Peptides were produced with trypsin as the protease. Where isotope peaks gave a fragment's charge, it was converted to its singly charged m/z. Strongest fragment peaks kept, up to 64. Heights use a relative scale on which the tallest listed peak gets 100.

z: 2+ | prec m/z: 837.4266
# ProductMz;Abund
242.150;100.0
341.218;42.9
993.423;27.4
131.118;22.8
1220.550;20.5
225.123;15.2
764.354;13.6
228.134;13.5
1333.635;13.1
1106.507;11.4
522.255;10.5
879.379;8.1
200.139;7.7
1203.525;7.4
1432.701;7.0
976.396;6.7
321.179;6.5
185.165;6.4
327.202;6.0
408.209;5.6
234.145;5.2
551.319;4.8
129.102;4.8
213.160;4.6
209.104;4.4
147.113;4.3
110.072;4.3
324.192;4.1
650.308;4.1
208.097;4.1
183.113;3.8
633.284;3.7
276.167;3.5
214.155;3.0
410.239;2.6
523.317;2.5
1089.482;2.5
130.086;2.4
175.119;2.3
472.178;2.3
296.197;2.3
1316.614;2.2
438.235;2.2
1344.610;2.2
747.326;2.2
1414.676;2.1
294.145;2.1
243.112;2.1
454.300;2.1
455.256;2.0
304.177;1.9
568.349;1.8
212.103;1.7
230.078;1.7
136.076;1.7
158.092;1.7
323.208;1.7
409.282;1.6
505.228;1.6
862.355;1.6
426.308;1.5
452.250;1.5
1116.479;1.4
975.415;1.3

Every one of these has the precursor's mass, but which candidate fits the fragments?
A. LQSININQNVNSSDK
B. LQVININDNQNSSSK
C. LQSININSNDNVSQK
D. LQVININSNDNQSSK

Choice B, LQVININDNQNSSSK. Matched ions (b and y): 3 for A, 17 for B, 3 for C and 13 for D.

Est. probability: 99%
Peak identities: 147.113 -> y1 +K, 234.145 -> y2 +S, 321.179 -> y3 +S, 408.209 -> y4 +S, 522.255 -> y5 +N, 650.308 -> y6 +Q, 764.354 -> y7 +N, 879.379 -> y8 +D, 993.423 -> y9 +N, 1106.507 -> y10 +I, 1220.550 -> y11 +N, 1333.635 -> y12 +I, 1432.701 -> y13 +V, 242.150 -> b2 +LQ, 341.218 -> b3 +V, 454.300 -> b4 +I, 568.349 -> b5 +N, 129.102 -> y1-H2O, 130.086 -> y1-NH3, 505.228 -> y5-NH3, 633.284 -> y6-NH3, 747.326 -> y7-NH3, 862.355 -> y8-NH3, 975.415 -> y9-H2O, 976.396 -> y9-NH3, 1089.482 -> y10-NH3, 1203.525 -> y11-NH3, 1316.614 -> y12-NH3, 225.123 -> b2-NH3, 323.208 -> b3-H2O, 324.192 -> b3-NH3, 551.319 -> b5-NH3, 214.155 -> a2, 426.308 -> a4, 185.165 -> int VI-CO, 200.139 -> int QV-CO, 213.160 -> int VI, 228.134 -> int QV, 230.078 -> int ND, 327.202 -> int VIN, 472.178 -> int NDNQ